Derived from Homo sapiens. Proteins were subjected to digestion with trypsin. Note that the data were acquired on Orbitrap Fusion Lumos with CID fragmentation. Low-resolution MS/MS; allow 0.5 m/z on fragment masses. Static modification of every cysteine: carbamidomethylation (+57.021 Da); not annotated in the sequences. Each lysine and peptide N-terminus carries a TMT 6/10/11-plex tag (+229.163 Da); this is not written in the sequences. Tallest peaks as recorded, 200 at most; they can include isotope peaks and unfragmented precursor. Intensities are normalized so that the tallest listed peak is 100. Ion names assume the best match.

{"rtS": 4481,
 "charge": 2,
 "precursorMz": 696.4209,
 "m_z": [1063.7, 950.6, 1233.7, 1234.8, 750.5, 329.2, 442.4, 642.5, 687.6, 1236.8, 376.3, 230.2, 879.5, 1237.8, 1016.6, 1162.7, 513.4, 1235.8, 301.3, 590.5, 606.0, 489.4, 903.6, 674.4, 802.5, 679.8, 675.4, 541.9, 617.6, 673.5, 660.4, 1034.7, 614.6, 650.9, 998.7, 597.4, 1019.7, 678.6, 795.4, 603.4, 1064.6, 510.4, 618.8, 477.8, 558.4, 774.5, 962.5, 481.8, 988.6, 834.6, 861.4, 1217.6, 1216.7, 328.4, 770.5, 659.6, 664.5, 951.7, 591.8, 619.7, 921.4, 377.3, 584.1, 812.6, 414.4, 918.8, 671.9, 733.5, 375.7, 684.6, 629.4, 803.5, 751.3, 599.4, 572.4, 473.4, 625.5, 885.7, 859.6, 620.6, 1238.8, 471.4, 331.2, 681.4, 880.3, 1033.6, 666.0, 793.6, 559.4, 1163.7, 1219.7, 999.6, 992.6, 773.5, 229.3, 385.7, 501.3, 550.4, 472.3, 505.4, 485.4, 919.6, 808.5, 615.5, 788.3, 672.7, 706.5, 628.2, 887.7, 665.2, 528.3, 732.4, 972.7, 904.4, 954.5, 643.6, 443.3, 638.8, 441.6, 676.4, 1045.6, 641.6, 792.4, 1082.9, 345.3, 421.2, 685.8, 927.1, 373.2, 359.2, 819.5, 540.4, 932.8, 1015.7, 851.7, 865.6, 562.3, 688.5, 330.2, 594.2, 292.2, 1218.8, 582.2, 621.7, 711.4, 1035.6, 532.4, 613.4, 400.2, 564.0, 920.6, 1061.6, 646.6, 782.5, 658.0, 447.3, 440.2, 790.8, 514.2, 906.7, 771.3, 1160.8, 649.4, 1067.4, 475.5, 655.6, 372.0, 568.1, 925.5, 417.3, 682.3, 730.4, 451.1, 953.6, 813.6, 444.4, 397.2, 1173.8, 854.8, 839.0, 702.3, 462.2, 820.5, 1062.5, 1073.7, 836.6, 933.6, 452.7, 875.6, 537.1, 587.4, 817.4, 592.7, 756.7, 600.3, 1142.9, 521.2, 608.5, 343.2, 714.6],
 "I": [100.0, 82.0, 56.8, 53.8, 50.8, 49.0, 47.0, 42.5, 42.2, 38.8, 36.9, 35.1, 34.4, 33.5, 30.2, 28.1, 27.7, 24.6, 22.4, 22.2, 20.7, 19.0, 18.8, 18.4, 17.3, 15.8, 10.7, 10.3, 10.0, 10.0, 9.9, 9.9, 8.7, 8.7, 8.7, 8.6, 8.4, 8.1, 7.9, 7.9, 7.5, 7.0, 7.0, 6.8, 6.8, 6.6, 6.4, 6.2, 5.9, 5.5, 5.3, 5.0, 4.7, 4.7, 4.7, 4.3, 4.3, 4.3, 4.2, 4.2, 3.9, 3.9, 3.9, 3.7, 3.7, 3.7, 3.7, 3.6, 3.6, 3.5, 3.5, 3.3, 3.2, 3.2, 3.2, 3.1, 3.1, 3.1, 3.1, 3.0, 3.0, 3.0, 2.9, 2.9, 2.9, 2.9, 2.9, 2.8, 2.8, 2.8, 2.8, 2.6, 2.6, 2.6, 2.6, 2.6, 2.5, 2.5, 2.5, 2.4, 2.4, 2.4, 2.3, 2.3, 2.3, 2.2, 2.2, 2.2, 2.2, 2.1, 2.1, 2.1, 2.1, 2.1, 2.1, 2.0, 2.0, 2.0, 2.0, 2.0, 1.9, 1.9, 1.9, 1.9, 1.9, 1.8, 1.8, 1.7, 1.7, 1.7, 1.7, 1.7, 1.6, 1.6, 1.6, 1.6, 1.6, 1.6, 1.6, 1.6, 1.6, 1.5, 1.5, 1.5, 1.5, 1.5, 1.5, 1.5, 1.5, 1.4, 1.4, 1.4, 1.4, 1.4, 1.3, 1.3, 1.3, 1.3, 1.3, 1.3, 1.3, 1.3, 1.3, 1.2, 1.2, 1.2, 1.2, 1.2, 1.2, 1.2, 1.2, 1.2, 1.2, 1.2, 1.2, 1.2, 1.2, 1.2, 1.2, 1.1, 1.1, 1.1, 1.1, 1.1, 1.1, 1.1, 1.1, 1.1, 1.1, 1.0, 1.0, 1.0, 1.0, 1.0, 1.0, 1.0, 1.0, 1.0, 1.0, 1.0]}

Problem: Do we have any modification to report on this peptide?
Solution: No reportable modification.

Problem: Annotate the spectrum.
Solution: 376.3 [y1], 489.4 [y2], 590.5 [y3], 750.5 [y4], 879.5 [y5], 950.6 [y6], 1063.7 [y7], 329.2 [b1], 442.4 [b2], 513.4 [b3], 642.5 [b4], 802.5 [b5], 903.6 [b6], 1016.6 [b7], 471.4 [y2-H2O], 733.5 [y4-NH3], 998.7 [b7-H2O], 301.3 [a1], 414.4 [a2], 485.4 [a3], 687.6 [parent-H2O++], 377.3 [y1 13C], 443.3 [b2 13C], 514.2 [b3 13C], 643.6 [b4 13C], 803.5 [b5 13C], 880.3 [y5 13C], 904.4 [b6 13C], 951.7 [y6 13C], 999.6 [b7-H2O 13C], 1064.6 [y7 13C]

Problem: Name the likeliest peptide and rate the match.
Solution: VIAECTLK (99%)

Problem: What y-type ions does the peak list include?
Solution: y1, y2, y3, y4, y5, y6 and y7.